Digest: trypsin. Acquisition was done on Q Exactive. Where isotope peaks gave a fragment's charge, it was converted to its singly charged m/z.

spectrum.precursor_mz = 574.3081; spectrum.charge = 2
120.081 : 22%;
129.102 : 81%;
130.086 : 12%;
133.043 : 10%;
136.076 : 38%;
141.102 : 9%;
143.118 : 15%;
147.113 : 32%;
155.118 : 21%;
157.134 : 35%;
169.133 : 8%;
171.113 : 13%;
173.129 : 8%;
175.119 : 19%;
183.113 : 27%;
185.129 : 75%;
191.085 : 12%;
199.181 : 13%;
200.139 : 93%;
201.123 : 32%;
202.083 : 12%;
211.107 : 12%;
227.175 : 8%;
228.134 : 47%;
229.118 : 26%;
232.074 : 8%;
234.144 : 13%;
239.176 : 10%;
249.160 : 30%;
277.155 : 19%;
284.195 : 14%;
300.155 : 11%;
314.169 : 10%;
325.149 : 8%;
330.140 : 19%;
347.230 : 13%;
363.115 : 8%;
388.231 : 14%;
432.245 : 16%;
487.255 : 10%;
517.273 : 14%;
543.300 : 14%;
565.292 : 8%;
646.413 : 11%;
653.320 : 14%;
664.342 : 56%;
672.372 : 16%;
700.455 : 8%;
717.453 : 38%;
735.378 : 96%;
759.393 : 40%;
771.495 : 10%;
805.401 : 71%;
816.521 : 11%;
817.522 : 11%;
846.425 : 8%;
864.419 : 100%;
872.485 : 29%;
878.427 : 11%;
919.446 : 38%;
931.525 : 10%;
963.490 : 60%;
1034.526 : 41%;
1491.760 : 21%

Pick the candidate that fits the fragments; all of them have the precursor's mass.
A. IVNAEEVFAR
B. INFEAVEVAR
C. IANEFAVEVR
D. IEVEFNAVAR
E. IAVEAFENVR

Candidate E.

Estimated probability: 99%
Fragment matches: 120.081 imm. F, 157.134 a2, 175.119 y1, 185.129 b2, 284.195 b3, 300.155 int AVE, 388.231 y3, 517.273 y4, 664.342 y5, 735.378 y6, 864.419 y7, 963.490 y8, 1034.526 y9